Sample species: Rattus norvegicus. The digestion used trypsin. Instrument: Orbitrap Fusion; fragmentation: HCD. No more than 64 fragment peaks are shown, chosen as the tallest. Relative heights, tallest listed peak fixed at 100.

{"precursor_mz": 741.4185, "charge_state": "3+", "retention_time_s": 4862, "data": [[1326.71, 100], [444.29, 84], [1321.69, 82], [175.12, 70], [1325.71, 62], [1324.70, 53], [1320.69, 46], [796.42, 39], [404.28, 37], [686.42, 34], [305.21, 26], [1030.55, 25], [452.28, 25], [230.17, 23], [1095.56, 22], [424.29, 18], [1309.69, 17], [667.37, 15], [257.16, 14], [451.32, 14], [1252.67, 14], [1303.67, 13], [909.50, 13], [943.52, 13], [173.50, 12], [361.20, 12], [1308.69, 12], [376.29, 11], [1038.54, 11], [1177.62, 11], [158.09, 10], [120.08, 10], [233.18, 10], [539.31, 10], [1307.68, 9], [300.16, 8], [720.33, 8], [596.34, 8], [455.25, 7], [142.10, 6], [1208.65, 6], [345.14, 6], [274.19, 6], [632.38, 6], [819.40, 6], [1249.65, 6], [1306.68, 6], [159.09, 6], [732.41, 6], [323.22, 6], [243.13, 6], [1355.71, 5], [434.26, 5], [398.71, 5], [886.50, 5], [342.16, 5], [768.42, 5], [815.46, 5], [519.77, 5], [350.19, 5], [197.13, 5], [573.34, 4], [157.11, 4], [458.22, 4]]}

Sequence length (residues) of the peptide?
13 amino acid residues.

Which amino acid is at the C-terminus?
That is arginine (R).

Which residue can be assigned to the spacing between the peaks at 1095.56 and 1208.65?
It works out to 113.09, which fits leucine or isoleucine (L/I) (residue mass 113.08).

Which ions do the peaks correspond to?
157.11 y1-H2O | 158.09 y1-NH3 | 175.12 y1 | 300.16 int. LAD | 305.21 tag ion | 434.26 b1 | 768.42 a4 | 796.42 b4 | 886.50 b10++ | 909.50 b5 | 1095.56 b7 | 1208.65 b8

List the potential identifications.
[TMTpro]-EQAYLADLMK[TMTpro]LYR - firm

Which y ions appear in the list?
y1.

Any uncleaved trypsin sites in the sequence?
The count is 1, after K10.

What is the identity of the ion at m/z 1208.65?
Ion b8 is the peak at m/z 1208.65: the first 8 residues (EQAYLADL), charge 1+.

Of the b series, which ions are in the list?
b1, b4, b5, b7, b8 and b10.